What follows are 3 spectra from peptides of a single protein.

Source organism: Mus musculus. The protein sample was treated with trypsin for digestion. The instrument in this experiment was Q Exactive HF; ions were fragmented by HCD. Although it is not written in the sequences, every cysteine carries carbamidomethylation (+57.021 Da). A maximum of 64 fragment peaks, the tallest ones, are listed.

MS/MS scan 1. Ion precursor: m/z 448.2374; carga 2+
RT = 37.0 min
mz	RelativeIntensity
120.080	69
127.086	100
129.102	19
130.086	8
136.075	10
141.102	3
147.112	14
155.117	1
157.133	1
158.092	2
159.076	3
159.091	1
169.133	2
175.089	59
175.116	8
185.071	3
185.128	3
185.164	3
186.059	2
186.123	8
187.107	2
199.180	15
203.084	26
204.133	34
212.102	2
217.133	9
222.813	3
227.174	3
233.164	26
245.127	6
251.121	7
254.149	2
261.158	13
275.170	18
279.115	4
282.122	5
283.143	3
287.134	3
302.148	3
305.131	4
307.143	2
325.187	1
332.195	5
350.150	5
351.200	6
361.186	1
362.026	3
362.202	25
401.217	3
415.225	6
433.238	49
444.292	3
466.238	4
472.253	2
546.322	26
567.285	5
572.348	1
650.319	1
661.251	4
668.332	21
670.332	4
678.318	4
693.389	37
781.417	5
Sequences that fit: {"AMFIASAGK": "secure"}
Fragment matches: imm(F) at 120.080, y1-H2O at 129.102, y1-NH3 at 130.086, y1 at 147.112, internal IA-CO at 157.133, internal AS at 159.076, a2 at 175.089, b2-H2O at 185.071, internal IA at 185.128, y2-H2O at 186.123, y2-NH3 at 187.107, b2 at 203.084, y2 at 204.133, internal FI-CO at 233.164, internal MF-CO at 251.121, internal FI at 261.158, y3 at 275.170, internal MF at 279.115, internal ASAG at 287.134, internal FIA at 332.195, b3 at 350.150, y4 at 362.202, y5-H2O at 415.225, y5 at 433.238, y6 at 546.322, y7 at 693.389

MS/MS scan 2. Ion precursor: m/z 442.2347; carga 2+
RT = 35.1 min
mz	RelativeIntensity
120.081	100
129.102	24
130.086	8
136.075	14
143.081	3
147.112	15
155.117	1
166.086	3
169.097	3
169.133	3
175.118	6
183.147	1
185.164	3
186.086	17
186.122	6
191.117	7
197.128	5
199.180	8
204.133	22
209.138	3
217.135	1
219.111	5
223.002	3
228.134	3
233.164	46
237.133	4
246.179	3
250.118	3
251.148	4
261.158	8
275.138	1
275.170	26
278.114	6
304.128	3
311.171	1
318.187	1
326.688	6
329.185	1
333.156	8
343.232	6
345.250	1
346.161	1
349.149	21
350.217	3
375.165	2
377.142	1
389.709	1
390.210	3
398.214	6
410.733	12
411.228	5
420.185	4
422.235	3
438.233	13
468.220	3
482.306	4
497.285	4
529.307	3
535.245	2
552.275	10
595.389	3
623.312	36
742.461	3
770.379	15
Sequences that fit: {"LFANYAGK": "secure"}
Fragment matches: imm(F) at 120.081, y1-H2O at 129.102, y1-NH3 at 130.086, imm(Y) at 136.075, y1 at 147.112, internal AN at 186.086, y2-H2O at 186.122, internal FA-CO at 191.117, y2 at 204.133, internal FA at 219.111, a2 at 233.164, internal NY-CO at 250.118, b2 at 261.158, y3 at 275.170, internal NY at 278.114, internal FAN at 333.156, internal ANY at 349.149, internal ANYA at 420.185, y4 at 438.233, y5-NH3 at 535.245, y5 at 552.275, y6 at 623.312, y7 at 770.379

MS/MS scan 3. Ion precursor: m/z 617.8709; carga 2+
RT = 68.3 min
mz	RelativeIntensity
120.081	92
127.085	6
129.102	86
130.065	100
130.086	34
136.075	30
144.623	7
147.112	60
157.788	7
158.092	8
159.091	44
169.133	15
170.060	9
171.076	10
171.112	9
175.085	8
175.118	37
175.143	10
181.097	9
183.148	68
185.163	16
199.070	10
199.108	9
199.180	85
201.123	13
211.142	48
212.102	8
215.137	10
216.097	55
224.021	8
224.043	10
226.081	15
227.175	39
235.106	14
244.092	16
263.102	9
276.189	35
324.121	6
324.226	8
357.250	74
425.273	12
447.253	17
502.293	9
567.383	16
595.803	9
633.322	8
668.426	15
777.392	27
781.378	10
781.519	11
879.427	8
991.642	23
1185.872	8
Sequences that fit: {"NEPLLTPIPLK": "secure"}
Fragment matches: y1-H2O at 129.102, y1-NH3 at 130.086, y1 at 147.112, a2 at 216.097, b2-H2O at 226.081, b2 at 244.092, b3-NH3 at 324.121, internal PLL at 324.226, y3 at 357.250, internal PLLT at 425.273, y5 at 567.383, y6 at 668.426, y7 at 781.519, y9 at 991.642

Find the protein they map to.
DNA polymerase alpha catalytic subunit (Pola1, P33609).

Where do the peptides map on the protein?
AMFIASAGK (142-150), NEPLLTPIPLK (220-230), LFANYAGK (1457-1464).

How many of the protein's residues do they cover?
Residues covered: 28; residues in the protein: 1465; coverage: 2%.